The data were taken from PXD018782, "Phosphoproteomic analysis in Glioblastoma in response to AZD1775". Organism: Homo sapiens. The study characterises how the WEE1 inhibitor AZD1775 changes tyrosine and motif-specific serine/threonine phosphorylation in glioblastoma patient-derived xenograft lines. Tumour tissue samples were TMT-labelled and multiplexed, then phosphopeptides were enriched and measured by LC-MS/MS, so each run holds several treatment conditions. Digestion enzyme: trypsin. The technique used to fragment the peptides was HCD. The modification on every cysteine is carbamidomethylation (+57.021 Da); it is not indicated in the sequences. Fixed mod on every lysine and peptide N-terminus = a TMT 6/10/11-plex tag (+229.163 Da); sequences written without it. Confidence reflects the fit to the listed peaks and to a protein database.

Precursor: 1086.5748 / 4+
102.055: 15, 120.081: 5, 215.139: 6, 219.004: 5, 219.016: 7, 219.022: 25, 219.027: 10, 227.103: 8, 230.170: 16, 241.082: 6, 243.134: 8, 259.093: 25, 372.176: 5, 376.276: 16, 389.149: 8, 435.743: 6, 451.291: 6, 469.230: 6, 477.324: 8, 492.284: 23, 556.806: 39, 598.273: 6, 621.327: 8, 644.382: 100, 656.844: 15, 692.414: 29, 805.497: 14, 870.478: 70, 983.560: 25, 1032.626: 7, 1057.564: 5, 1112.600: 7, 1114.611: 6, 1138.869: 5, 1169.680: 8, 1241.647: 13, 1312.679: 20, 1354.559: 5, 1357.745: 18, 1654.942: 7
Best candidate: VSLDPELEEALTSASDTELCDLAAILGMHNLITNTK
Conf.: 90%
Mods: only the fixed ones; Molecular formula: C181[13C]8H314N44[15N]2O65S2; Monoisotopic mass: 4342.2330 Da; Matched intensity: 73%; Cleavages seen: 15 of 35; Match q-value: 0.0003; From protein: Tropomodulin-3 (TMOD3, Q9NYL9); Organism: Homo sapiens; Measured neutral mass: 4342.270 Da; Stretches of unproven order: V1-D4, P5-E6, L11-L19, C20-A23, A24-L26, G27-M28, N30-L31, T33-N34
Annotation: 644.382 b_4, 870.478 b_6, 692.414 y_4, 983.560 b_7, 259.093 int EE, 1312.679 b_10, 1357.745 y_10, 376.276 y_1, 230.170 cleaved tag, 102.055 Imm-E, 805.497 y_5, 1241.647 b_9, 227.103 int PE, 1169.680 y_8, 477.324 y_2, 243.134 int EL, 389.149 int LCD, 1112.600 b_8, 1032.626 y_7, 1654.942 y_13, 598.273 int PELEE, 469.230 int PELE, 241.082 int EE-H2O, 215.139 int LT, 1057.564 y_17++, 372.176 int ELE